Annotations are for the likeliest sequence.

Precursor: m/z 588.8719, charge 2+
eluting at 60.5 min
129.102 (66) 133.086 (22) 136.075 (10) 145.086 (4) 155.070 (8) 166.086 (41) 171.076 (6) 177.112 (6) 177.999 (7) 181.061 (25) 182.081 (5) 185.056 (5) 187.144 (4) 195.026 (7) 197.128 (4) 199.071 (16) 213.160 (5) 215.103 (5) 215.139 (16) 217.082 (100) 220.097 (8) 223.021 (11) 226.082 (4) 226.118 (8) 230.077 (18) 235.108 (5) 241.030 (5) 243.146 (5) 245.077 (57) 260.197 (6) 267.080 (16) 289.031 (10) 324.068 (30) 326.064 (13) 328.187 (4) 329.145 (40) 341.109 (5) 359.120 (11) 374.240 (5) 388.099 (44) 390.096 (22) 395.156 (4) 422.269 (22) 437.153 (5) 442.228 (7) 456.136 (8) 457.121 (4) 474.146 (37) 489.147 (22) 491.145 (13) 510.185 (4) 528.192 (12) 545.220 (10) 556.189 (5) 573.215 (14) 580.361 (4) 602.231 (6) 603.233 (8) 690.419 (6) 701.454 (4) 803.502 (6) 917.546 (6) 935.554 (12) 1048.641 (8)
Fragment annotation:
260.197  y2+
374.240  y3+
701.454  y6+
935.554  y8+
1048.641  y9+
690.419  b6+
803.502  b7+
917.546  b8+
580.361  precursor-NH3++
136.075  Imm-Y
Rank 1: KLAYTLLNKL (90%)
PTMs: none
Formula: C56H97N13O14
Calculated monoisotopic mass: 1175.7278 Da
Precursor error: +1.2 ppm
Intensity explained: 7%
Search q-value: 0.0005
Measured neutral mass: 1175.729 Da
Order taken from the database: A3-Y4, T5-L6, K9-L10

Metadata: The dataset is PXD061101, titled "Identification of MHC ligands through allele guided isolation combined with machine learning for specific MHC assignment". organism=Homo sapiens. The study tests how the acetonitrile concentration used to elute MHC class I ligands from C18 cartridges changes which ligands are recovered, including modified peptides and allele-specific ligands. Immunoprecipitated MHC eluates from one cell line lysate were split and eluted with 5%, 20%, 35%, 50% acetonitrile or a sequential mix. The data also support a new MHC class I ligand prediction algorithm. Conditions of this sample: strain: LP-1; material: cell line MHC class I immunopeptides; extract: 35% acetonitrile C18 elution. Digestion protocol: none (no protease). Spectra from Q Exactive, fragmentation method HCD.